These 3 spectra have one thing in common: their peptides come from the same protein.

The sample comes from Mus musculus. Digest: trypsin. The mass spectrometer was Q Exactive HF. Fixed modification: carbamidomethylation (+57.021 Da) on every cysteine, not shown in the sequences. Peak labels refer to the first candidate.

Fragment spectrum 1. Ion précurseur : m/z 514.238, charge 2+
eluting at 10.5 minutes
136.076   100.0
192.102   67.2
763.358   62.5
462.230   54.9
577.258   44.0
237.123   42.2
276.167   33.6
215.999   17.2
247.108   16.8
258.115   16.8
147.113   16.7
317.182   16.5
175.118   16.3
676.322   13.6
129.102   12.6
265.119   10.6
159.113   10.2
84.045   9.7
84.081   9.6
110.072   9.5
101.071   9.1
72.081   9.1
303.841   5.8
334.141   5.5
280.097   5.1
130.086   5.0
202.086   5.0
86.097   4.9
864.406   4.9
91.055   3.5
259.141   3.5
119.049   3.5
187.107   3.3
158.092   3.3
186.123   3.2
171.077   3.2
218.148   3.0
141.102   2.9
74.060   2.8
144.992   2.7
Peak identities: 72.081: immonium V, 74.060: immonium T, 84.045: immonium E-H2O, 136.076: immonium Y, 158.092: y1-NH3+, 159.113: int SV-CO, 175.118: y1+, 187.107: int SV, 237.123: a2+, 247.108: b2-H2O+, 259.141: y2-NH3+, 265.119: b2+, 276.167: y2+, 334.141: b3-H2O+, 462.230: y4+, 577.258: y5+, 676.322: y6+, 763.358: y7+, 864.406: y8+
Possible identities:
1) YTSVDGETR, probability 99%

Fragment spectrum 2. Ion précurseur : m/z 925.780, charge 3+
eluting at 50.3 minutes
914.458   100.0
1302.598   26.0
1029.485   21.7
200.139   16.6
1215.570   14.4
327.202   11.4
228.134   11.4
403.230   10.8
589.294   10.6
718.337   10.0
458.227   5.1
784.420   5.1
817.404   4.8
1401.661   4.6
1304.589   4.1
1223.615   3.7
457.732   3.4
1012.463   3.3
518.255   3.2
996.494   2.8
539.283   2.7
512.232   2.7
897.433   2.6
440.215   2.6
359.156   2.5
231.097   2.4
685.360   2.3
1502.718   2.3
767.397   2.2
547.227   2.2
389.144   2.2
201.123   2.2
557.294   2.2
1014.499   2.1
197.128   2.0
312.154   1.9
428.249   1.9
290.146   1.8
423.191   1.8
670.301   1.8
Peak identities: 197.128: int PV, 200.139: a2+, 201.123: int VT, 228.134: b2+, 231.097: int TE, 290.146: y2+, 312.154: int DPV, 327.202: b3+, 359.156: int TEQ, 389.144: int SWD, 403.230: y3+, 428.249: b4+, 457.732: y8++, 458.227: int VTEQ, 512.232: int PVEAD, 518.255: y4+, 539.283: b5-H2O+, 557.294: b5+, 589.294: y5+, 718.337: y6+, 767.397: b7-NH3+, 784.420: b7+, 817.404: y7+, 897.433: y8-NH3+, 914.458: y8+, 996.494: b9-H2O+, 1012.463: y9-NH3+, 1029.485: y9+, 1215.570: y10+, 1302.598: y11+, 1401.661: y12+, 1502.718: y13+
Possible identities:
1) NLVTEQVTESTATVSWDPVEADIDR, probability 99%

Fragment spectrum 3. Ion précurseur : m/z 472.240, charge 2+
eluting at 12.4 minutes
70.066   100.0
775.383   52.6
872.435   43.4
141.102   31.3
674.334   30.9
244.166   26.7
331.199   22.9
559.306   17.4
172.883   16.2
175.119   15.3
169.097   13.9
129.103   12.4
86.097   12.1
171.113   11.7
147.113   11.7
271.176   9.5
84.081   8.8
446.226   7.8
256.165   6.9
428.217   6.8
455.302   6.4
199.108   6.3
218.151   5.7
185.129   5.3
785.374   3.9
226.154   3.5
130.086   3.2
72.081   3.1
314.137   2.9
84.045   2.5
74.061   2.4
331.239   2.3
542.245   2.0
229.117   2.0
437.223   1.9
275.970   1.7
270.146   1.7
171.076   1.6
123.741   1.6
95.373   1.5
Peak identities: 70.066: immonium P, 74.061: immonium T, 84.081: immonium K-NH3, 86.097: immonium L/I, 129.103: y1-H2O+, 130.086: y1-NH3+, 141.102: a2+, 147.113: y1+, 169.097: b2+, 171.113: int PT-CO, 199.108: int PT, 226.154: y2-H2O+, 229.117: int DI, 244.166: y2+, 270.146: b3+, 314.137: int PTD, 331.199: y3+, 428.217: y4-H2O+, 446.226: y4+, 542.245: int PTDID, 559.306: y5+, 674.334: y6+, 775.383: y7+, 872.435: y8+
Possible identities:
1) APTDIDSPK, probability 99%

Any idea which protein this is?
Tenascin-N (Tnn, Q80Z71).